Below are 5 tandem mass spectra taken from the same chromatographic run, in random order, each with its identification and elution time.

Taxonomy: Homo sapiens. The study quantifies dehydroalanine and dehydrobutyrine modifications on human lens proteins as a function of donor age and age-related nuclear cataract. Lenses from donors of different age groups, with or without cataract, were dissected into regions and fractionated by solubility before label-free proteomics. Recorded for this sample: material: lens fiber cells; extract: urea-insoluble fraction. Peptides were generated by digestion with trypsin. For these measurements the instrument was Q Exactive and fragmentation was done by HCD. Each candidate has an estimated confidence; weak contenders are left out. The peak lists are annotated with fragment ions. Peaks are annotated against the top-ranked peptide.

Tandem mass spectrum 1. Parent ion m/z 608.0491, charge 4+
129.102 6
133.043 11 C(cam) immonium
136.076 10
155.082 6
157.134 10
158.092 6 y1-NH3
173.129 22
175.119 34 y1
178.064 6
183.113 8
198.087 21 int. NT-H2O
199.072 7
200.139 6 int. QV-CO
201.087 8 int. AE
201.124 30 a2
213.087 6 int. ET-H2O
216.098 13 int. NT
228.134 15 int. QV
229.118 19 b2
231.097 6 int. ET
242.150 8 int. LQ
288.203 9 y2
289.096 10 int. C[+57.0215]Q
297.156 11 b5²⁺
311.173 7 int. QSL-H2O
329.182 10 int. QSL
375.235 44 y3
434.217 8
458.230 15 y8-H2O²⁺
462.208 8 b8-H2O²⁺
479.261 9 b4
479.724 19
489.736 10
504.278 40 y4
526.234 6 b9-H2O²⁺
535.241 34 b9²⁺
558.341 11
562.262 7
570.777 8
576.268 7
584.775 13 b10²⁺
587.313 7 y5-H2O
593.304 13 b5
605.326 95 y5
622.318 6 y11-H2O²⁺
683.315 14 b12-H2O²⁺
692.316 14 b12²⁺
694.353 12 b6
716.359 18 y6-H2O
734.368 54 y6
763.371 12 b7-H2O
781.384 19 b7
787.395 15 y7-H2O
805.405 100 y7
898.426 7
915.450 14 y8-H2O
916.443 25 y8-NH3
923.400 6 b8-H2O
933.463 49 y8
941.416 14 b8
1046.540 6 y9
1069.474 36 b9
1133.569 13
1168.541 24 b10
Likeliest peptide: VELHNTSC[+57.0215]QVQSLQAETESLR
Estimated probability: 99%
Recorded at 35.3 min

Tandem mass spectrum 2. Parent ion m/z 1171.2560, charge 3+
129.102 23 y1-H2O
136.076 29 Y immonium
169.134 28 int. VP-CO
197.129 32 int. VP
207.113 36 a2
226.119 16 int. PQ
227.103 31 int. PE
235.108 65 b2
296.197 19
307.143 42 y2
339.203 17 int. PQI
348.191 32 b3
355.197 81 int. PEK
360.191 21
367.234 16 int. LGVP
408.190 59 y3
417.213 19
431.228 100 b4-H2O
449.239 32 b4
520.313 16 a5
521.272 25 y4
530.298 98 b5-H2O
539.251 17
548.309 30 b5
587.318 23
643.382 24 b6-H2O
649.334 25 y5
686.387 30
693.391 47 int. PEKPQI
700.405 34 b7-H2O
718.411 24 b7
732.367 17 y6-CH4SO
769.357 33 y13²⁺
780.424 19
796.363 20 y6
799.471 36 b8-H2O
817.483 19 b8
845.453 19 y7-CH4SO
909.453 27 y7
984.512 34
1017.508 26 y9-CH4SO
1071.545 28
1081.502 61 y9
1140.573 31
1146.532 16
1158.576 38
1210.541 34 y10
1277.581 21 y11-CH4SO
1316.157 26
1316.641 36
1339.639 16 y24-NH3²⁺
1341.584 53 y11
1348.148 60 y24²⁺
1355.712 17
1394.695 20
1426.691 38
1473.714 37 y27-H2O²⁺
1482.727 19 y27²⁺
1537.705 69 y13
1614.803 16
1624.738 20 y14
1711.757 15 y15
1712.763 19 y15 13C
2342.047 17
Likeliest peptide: AYLTVLGVPEKPQISGFSSPVMEGDLM[+15.9949]QLTC[+57.0215]K
Estimated probability: 99%
Recorded at 47.3 min

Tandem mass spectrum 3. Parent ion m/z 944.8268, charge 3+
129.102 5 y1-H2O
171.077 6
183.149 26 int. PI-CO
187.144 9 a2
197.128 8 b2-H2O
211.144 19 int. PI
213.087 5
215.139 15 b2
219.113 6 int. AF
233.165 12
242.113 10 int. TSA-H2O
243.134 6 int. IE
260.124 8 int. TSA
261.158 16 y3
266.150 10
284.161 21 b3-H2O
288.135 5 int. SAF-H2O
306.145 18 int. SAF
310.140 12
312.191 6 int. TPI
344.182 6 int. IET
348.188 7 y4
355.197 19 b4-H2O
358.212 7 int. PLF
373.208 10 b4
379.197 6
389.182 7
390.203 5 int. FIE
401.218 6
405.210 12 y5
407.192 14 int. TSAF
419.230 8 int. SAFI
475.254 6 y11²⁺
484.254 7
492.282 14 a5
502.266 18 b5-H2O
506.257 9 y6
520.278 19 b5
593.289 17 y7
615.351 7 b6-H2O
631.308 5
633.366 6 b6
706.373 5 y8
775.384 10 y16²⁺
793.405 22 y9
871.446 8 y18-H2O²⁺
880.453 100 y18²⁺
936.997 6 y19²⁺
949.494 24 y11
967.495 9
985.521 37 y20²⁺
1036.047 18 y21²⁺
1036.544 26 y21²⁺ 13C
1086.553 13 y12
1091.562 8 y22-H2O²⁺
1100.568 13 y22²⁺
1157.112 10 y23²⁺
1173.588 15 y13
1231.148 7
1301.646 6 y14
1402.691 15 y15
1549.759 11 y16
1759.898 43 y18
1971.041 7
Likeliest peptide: LTSAFIETPIPLFTQSHGVSLSTGSGGK
Estimated probability: 99%
Recorded at 47.6 min

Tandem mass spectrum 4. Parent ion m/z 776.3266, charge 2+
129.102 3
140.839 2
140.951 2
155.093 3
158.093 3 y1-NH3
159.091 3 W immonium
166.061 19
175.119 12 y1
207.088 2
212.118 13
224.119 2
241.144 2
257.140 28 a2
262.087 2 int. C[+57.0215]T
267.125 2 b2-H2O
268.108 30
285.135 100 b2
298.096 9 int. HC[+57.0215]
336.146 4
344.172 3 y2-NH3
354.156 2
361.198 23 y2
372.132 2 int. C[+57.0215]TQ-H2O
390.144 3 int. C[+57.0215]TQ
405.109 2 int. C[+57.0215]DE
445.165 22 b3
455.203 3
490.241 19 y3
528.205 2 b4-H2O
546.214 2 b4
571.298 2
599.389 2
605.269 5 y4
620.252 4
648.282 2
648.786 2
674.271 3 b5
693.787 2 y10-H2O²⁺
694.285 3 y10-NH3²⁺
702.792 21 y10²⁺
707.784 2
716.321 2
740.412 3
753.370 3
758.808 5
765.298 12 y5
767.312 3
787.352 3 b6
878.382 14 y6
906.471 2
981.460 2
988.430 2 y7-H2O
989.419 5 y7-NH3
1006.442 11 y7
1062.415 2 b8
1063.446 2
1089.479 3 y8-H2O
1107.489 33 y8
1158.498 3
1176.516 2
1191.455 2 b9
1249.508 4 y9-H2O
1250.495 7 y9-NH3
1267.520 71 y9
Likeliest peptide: FHC[+57.0215]TQLC[+57.0215]DEWR
Estimated probability: 99%
Recorded at 32.4 min

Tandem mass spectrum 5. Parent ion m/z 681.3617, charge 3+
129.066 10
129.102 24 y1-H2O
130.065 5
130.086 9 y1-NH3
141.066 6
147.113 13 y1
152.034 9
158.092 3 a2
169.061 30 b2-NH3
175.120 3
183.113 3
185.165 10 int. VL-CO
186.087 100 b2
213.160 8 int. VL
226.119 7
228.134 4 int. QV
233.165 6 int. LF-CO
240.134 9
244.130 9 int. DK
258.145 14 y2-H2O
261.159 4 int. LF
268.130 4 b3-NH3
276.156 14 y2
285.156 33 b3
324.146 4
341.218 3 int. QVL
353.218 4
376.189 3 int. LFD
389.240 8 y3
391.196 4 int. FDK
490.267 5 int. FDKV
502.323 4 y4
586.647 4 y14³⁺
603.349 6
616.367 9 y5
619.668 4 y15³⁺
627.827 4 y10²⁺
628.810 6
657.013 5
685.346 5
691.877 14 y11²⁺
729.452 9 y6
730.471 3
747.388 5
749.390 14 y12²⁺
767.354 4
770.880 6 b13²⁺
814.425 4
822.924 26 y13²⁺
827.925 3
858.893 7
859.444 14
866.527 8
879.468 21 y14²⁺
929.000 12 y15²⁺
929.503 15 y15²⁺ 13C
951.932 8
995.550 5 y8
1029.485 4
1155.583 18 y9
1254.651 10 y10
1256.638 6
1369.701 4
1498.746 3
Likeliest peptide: GQVLFDKVC[+57.0215]EHLNLLEK
Estimated probability: 99%
Recorded at 41.6 min